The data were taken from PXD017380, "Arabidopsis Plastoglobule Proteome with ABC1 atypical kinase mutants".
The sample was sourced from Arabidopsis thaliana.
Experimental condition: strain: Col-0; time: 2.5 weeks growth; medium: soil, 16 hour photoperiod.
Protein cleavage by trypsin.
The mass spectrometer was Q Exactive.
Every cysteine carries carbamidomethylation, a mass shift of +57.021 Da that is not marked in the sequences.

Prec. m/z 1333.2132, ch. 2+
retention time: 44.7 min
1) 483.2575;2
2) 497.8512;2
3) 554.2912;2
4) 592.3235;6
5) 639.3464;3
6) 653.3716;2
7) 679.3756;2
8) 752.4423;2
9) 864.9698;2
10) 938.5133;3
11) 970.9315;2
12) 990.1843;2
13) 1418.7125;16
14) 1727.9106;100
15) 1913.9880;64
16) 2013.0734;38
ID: IGPSAQVVWPIVGQEILNGDVGGGFR
Assignment confidence: 60%
Annotated peaks: {"592.3235": "y6", "1418.7125": "y14", "1727.9106": "y17", "1913.9880": "y18", "2013.0734": "y19", "554.2912": "b6", "653.3716": "b7", "752.4423": "b8", "938.5133": "b9", "483.2575": "internal PSAQV"}